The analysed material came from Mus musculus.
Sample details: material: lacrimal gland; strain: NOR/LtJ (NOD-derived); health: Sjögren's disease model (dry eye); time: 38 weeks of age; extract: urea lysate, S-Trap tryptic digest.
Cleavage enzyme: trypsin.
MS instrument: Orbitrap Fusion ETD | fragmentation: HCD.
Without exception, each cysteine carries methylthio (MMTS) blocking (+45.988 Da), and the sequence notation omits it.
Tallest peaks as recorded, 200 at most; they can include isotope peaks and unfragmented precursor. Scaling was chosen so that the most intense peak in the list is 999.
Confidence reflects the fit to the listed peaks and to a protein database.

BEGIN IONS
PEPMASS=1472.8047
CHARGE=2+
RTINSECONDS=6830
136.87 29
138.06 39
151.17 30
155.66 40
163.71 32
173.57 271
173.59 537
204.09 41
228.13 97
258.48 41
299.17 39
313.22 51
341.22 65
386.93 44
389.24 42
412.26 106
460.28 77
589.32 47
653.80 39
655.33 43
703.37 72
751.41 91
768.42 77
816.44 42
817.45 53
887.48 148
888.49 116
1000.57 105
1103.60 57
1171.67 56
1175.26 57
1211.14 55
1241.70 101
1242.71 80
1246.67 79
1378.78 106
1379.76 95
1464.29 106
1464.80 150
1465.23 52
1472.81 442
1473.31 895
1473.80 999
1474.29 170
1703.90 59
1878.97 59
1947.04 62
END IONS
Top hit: IGGILANELSVDEAALHAAVIAINEAIEK, good, 90%
Molecular formula: C130H218N34O43; Error: +1.1 ppm; Intensity explained: 70%; Organism: Mus musculus
Identified fragments: b3 = 228.13 | a4 = 313.22 | b4 = 341.22 | y3 = 389.24 | int ILAN = 412.26 | y4 = 460.28 | y5 = 589.32 | y6 = 703.37 | b8-NH3 = 751.41 | b8 = 768.42 | y7 = 816.44 | y8 = 887.48 | y8 13C = 888.49 | y9 = 1000.57 | y12 = 1241.70 | y12 13C = 1242.71 | y13 = 1378.78 | precursor-NH3++ = 1464.29 | precursor-NH3++ 13C = 1464.80 | precursor++ = 1472.81 | precursor++ 13C = 1473.31 | precursor++ 13C2 = 1473.80 | precursor++ 13C3 = 1474.29 | b17 = 1703.90